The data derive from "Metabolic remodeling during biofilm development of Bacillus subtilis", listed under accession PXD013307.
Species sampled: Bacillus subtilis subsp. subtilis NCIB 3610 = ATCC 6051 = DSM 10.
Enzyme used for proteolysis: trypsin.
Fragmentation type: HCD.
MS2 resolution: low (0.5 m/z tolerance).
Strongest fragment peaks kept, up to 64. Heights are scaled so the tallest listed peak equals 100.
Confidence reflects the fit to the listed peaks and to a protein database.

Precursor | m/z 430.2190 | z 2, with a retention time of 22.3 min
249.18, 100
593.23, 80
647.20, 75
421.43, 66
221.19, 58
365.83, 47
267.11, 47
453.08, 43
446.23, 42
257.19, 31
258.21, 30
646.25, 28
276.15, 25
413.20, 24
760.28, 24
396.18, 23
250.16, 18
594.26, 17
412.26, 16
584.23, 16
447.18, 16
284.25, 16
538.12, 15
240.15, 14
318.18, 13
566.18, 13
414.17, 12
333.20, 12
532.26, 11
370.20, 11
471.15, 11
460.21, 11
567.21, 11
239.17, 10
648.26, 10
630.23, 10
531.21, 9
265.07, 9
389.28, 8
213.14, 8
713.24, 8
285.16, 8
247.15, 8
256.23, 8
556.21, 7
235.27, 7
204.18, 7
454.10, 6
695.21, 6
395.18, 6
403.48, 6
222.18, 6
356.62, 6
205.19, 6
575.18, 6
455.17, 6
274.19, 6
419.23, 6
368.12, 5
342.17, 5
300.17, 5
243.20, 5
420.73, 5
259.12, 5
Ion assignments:
y2	276.15
y3	389.28
y4	446.23
y5	593.23
y6(2+)	365.83
b2	267.11
b3	414.17
b4	471.15
b5	584.23
b3-H2O	396.18
b5-H2O	566.18
b6-H2O	695.21
a2	239.17
parent-H2O(2+)	421.43
y4 isotope	447.18
y5 isotope	594.26
Candidate sequences: {"EHFGLEK": "secure"}
Modified residues: none; Chemical formula: C39H58N10O12; Intensity explained: 37%; Cleavages seen: 5 of 6; From protein: N-acetyl-S-(2-succino)cysteine monooxygenase (scmK, P54950); Taxon: Bacillus subtilis; Precursor neutral mass: 858.423 Da